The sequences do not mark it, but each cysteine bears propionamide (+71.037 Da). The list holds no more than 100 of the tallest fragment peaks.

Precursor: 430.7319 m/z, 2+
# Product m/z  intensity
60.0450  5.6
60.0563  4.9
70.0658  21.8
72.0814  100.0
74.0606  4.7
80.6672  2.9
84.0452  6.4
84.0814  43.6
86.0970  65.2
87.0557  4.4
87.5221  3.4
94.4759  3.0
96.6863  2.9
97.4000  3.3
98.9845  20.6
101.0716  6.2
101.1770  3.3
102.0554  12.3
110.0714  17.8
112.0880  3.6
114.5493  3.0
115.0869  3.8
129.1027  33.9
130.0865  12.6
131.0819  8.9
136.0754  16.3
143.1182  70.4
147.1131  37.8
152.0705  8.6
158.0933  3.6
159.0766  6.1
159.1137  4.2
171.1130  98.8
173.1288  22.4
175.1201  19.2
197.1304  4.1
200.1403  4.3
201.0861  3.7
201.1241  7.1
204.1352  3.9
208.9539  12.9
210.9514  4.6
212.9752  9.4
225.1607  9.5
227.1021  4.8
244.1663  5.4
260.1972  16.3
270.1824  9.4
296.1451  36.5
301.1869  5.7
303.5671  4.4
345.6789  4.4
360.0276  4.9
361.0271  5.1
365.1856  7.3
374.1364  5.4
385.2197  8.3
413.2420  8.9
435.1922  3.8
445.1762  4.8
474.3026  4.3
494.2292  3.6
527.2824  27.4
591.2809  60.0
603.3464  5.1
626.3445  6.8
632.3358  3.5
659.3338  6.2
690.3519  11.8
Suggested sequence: AVVPEM[+15.9949]AK
Confidence: 99%
Lower-ranked matches: none
Molecular formula: C37H65N9O12S
Monoisotopic mass: 859.4473 Da
Error: +2.2 ppm
Bonds covered: 5 of 7
From protein: Dehydrogenase/reductase SDR family member 4 (DHRS4, Q8SPU8)
Neutral mass: 859.449 Da
Order taken from the database: A1-V2, M6-A7
Annotated peaks: imm(P) (70.0658), imm(V) (72.0814), imm(E-H2O) (84.0452), imm(K-NH3) (84.0814), imm(E) (102.0554), y1-H2O (129.1027), y1-NH3 (130.0865), a2 (143.1182), y1 (147.1131), b2 (171.1130), int VP (197.1304), y2-H2O (200.1403), y2-NH3 (201.1241), int PE (227.1021), b3 (270.1824), y5 2+ (296.1451), y3-CH4SO (301.1869), y6 2+ (345.6789), y3 (365.1856), int PEM[+15.9949] (374.1364), int PEM[+15.9949]A (445.1762), y4 (494.2292), y5-CH4SO (527.2824), y5 (591.2809), y6 (690.3519)

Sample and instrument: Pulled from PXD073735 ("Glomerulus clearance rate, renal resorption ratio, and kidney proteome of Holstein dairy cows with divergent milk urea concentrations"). Source species: Bos taurus. Experimental condition: strain: German Holstein; material: kidney cortex and medulla; medium: total mixed ration, 15% crude protein. Enzyme: trypsin. Measurements were performed with Q Exactive HF as the instrument.